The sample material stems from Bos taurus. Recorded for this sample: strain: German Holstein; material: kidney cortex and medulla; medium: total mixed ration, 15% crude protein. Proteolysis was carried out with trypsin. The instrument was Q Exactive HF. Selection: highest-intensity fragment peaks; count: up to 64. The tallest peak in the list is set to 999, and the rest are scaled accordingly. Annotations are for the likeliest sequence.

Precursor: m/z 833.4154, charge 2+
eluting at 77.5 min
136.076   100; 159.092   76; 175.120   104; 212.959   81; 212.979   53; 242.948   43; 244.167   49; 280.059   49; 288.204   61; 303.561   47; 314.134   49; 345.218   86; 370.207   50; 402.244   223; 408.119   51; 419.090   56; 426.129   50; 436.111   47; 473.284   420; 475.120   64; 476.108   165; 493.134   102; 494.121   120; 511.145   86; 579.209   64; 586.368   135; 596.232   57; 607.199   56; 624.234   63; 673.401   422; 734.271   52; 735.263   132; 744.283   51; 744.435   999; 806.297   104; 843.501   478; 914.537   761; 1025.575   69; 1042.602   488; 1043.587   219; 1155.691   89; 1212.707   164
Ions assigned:
- y1, 175.120
- y2, 288.204
- y3, 345.218
- y4, 402.244
- y5, 473.284
- y6, 586.368
- y7, 673.401
- y8, 744.435
- y9, 843.501
- y10, 914.537
- y11, 1042.602
- y12, 1155.691
- y13, 1212.707
- b2, 280.059
- b5, 511.145
- b6, 624.234
- y11-17, 1025.575
- b4-18, 436.111
- b5-18, 493.134
- b5-17, 494.121
- b6-17, 607.199
- b7-18, 734.271
- b7-17, 735.263
- b8-17, 806.297
- a6, 596.232
- internal GLQA, 370.207
Possible sequences:
* QC[+47.9847]SSGLQAVASIAGGIR (prob. 90%)
Molecular formula: C66H116N22O26S
Calculated monoisotopic mass: 1664.8152 Da
Matched intensity: 82%
Source protein: Acetyl-CoA acyltransferase 1 (ACAA1, Q3ZC41)
Species: Bos taurus
Measured neutral mass: 1664.816 Da